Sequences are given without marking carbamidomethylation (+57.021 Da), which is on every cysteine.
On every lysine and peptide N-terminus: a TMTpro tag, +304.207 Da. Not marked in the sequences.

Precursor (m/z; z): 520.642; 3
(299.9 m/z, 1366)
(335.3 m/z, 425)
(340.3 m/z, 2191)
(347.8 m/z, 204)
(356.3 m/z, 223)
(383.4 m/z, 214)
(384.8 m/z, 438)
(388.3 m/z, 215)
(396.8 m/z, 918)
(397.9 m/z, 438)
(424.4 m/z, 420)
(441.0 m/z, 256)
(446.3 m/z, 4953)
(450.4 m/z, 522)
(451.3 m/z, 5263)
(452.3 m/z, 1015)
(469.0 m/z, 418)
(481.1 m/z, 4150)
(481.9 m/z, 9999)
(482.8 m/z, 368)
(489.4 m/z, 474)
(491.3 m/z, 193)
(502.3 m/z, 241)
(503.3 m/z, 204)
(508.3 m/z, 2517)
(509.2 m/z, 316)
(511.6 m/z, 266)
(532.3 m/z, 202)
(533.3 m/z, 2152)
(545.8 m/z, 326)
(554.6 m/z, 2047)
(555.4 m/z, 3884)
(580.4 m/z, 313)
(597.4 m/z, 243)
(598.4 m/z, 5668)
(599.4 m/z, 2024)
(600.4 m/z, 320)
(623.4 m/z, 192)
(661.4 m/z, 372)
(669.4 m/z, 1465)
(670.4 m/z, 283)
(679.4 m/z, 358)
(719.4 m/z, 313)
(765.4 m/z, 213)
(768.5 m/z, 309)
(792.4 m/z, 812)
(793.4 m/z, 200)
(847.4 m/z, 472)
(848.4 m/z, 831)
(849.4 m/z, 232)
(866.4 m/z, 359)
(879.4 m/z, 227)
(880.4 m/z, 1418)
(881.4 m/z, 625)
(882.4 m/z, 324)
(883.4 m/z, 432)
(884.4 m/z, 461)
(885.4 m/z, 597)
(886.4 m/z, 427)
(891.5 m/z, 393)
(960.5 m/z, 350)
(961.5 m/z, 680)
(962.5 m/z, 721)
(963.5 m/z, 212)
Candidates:
#1 ENIMVAFK	very strong
Modifications: only the fixed ones | Formula: C59[13C]14H120N12[15N]4O18S | Theoretical neutral mass: 1558.9038 Da | Intensity explained: 60% | Bond coverage: 5 of 7 | Protein: Aquaporin-4 (AQP4, P55087) | Species: Homo sapiens | Stretches of unproven order: E1-I3
Matched peaks: 299.9 = y2²⁺, 384.8 = y4²⁺, 396.8 = b4²⁺, 446.3 = b5²⁺, 450.4 = y5²⁺, 451.3 = y1, 452.3 = y1 M+1, 481.9 = b6²⁺, 555.4 = b7²⁺, 580.4 = y2-H2O, 598.4 = y2, 599.4 = y2 M+1, 661.4 = b3, 669.4 = y3, 670.4 = y3 M+1, 768.5 = y4, 792.4 = b4, 793.4 = b4 M+1, 891.5 = b5, 962.5 = b6, 963.5 = b6 M+1

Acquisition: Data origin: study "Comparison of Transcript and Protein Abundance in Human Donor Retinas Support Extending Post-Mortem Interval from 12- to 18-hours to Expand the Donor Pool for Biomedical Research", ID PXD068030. Sample source (organism): Homo sapiens. Sample details: material: retina (macular punch inferior to fovea); mixed in multiplex: post-mortem interval 12 h and 18 h, 7 donors; fraction: high pH fraction 31% acetonitrile. Protein digestion was performed with trypsin. Acquired on Orbitrap Eclipse with CID. Fragment m/z values are accurate only to about 0.5.